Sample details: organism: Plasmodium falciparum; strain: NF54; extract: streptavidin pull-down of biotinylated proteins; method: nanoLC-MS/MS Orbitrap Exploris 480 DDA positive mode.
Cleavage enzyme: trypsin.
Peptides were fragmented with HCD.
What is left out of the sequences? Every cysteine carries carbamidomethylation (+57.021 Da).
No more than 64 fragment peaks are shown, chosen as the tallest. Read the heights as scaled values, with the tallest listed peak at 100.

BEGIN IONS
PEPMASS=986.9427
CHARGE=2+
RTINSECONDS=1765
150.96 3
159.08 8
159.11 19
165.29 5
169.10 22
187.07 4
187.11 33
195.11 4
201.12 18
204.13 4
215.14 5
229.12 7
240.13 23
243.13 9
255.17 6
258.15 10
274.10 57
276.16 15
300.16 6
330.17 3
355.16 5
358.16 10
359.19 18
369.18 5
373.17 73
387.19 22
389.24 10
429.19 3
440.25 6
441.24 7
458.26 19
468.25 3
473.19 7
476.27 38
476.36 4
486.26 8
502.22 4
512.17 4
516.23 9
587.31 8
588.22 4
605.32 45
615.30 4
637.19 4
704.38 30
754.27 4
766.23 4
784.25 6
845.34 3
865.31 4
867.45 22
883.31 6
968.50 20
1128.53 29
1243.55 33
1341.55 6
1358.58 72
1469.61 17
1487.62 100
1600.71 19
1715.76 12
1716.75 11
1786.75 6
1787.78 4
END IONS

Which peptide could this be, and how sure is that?
#1 VSADIEDDCTYVESLEK (99%)

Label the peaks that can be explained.
276.16 -> y2 | 389.24 -> y3 | 476.27 -> y4 | 605.32 -> y5 | 704.38 -> y6 | 867.45 -> y7 | 968.50 -> y8 | 1128.53 -> y9 | 1243.55 -> y10 | 1358.58 -> y11 | 1487.62 -> y12 | 1600.71 -> y13 | 187.11 -> b2 | 258.15 -> b3 | 373.17 -> b4 | 486.26 -> b5 | 615.30 -> b6 | 458.26 -> y4-H2O | 587.31 -> y5-H2O | 1341.55 -> y11-NH3 | 1469.61 -> y12-H2O | 169.10 -> b2-H2O | 240.13 -> b3-H2O | 355.16 -> b4-H2O | 468.25 -> b5-H2O | 159.11 -> a2 | 159.08 -> int(SA) | 187.07 -> int(AD) | 201.12 -> int(SL) | 215.14 -> int(IE-CO) | 229.12 -> int(DI) | 243.13 -> int(IE) | 274.10 -> int(SAD) | 300.16 -> int(ADI) | 330.17 -> int(ESL) | 358.16 -> int(DIE) | 387.19 -> int(SADI) | 473.19 -> int(DIED)

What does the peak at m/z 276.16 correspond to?
m/z 276.16 = y2; the last 2 residues (EK), charge 1+.